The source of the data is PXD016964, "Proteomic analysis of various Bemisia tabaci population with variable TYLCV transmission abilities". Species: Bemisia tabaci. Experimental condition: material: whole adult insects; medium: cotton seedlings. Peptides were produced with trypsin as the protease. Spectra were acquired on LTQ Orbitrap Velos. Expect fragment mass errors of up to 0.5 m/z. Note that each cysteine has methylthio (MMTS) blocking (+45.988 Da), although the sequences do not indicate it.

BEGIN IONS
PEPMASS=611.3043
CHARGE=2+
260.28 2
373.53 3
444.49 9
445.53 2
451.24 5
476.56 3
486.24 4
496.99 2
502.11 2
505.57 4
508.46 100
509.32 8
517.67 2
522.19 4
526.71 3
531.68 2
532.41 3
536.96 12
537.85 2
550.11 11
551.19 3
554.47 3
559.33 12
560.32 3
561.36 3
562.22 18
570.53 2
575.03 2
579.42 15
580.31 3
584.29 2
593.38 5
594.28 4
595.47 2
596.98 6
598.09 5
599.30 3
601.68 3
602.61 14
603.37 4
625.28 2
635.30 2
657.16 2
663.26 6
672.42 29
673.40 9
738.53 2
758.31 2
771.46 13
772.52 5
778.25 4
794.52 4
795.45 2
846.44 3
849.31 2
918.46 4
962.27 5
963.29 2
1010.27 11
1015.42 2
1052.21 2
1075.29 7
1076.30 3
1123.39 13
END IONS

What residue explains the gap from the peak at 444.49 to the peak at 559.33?
The gap comes to 114.84. The residue that fits is aspartate (D), residue mass 115.03.

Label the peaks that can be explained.
y_2 (260.28) | y_4 (444.49) | y_4 13C (445.53) | b_4 (451.24) | y_9^2+ (508.46) | a_5 (522.19) | y_10^2+ (536.96) | b_5 (550.11) | b_5 13C (551.19) | y_5 (559.33) | y_5 13C (560.32) | prec-18^2+ (602.61) | b_6 (663.26) | y_6 (672.42) | y_6 13C (673.40) | y_7 (771.46) | y_7 13C (772.52) | b_7 (778.25) | b_8 (849.31) | y_8 (918.46) | b_9 (962.27) | b_9 13C (963.29) | b_10 (1075.29) | b_10 13C (1076.30)

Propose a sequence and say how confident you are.
CGPM[Oxidation]VLDALIK (prob. 99%)

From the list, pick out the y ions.
y2, y4, y5, y6, y7, y8, y9 and y10.

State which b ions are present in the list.
b4, b5, b6, b7, b8, b9 and b10.

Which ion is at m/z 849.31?
The signal at m/z 849.31 corresponds to b_8, namely the first 8 residues (CGPMVLDA), charge 1+.

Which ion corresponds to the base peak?
m/z 508.46 is identified as y_9^2+, representing the last 9 residues (PMVLDALIK), charge 2+.